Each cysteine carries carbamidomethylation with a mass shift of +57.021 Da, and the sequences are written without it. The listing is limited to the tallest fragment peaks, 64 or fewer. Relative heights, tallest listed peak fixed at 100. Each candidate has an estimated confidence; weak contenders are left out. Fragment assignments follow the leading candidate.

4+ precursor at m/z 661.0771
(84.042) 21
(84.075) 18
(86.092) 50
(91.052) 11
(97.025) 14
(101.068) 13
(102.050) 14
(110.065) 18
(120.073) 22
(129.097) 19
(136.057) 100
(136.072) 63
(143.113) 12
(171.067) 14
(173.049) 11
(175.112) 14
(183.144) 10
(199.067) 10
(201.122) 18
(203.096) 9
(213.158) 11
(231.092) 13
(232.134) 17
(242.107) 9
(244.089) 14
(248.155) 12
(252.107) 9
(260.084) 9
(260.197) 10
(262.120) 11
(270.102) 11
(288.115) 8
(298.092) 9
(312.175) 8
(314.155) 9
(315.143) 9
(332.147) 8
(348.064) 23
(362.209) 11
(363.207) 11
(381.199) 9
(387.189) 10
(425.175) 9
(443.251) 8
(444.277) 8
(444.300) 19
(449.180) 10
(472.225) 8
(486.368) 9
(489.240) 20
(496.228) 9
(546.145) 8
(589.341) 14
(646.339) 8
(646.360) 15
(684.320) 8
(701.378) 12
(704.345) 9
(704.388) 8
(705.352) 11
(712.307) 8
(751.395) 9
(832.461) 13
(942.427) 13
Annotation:
260.197 y2+
486.368 y4+
332.147 b3+
Best match: TETIAHCEFTTGEYEGTEVILLK (weak)

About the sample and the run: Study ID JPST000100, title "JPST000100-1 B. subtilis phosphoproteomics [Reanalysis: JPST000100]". Taxonomy: Bacillus subtilis. The sample: extract: phosphopeptide enrichment. Digestion enzyme: trypsin. The instrument in this experiment was TripleTOF 5600.